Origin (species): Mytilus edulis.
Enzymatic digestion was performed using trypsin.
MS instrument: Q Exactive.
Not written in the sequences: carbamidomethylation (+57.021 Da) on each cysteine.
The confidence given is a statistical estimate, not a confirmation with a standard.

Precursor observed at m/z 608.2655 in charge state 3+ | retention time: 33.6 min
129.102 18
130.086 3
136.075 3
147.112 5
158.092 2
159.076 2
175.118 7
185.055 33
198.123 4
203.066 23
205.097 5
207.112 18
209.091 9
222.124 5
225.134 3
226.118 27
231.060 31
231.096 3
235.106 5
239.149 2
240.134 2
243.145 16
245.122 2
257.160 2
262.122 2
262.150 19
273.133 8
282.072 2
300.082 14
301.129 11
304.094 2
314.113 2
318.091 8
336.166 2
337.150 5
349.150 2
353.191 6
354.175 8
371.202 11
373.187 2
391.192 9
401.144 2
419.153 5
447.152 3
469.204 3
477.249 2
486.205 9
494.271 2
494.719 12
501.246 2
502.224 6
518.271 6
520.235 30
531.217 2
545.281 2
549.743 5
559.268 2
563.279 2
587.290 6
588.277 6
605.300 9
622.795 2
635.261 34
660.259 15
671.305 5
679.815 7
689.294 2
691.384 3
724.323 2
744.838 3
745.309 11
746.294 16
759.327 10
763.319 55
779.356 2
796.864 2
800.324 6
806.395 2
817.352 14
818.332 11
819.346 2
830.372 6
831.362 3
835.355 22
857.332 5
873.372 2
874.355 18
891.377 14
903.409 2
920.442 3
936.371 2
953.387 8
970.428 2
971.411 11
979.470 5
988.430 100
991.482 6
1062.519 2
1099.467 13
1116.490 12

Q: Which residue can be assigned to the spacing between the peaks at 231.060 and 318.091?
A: A residue mass of 87.032, that of serine (S), matches the observed gap of 87.031.

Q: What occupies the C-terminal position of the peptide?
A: The residue is arginine (R).

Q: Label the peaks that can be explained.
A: 175.118 is y1 | 262.150 is y2 | 391.192 is y3 | 520.235 is y4 | 635.261 is y5 | 763.319 is y6 | 891.377 is y7 | 988.430 is y8 | 494.719 is y8++ | 1116.490 is y9 | 622.795 is y10++ | 679.815 is y11++ | 796.864 is y13++ | 231.060 is b2 | 318.091 is b3 | 835.355 is b7 | 158.092 is y1-NH3 | 245.122 is y2-NH3 | 502.224 is y4-H2O | 745.309 is y6-H2O | 746.294 is y6-NH3 | 873.372 is y7-H2O | 874.355 is y7-NH3 | 970.428 is y8-H2O | 971.411 is y8-NH3 | 486.205 is y8-NH3++ | 1099.467 is y9-NH3 | 549.743 is y9-H2O++ | 671.305 is y11-NH3++ | 744.838 is y12-NH3++ | 300.082 is b3-H2O | 447.152 is b4-H2O | 689.294 is b6-H2O | 817.352 is b7-H2O | 818.332 is b7-NH3 | 203.066 is a2 | 198.123 is QP-CO internal | 207.112 is SF-CO internal | 226.118 is QP internal | 235.106 is SF internal | 243.145 is NK internal | 257.160 is KQ internal | 349.150 is SFN internal | 354.175 is QPQ internal | 371.202 is NKQ internal | 469.204 is PQQD internal | 518.271 is FNKQ internal

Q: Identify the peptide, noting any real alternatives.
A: DDSFNKQPQQDEESR
How sure: 99%

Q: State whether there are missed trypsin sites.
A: Yes: after K6 (1 in all).

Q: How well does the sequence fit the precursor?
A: Computed m/z 608.2661, giving -1.0 ppm error.

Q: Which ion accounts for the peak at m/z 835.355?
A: What appears at m/z 835.355 is b7, namely the first 7 residues (DDSFNKQ), charge 1+.

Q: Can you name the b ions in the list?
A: b2, b3 and b7.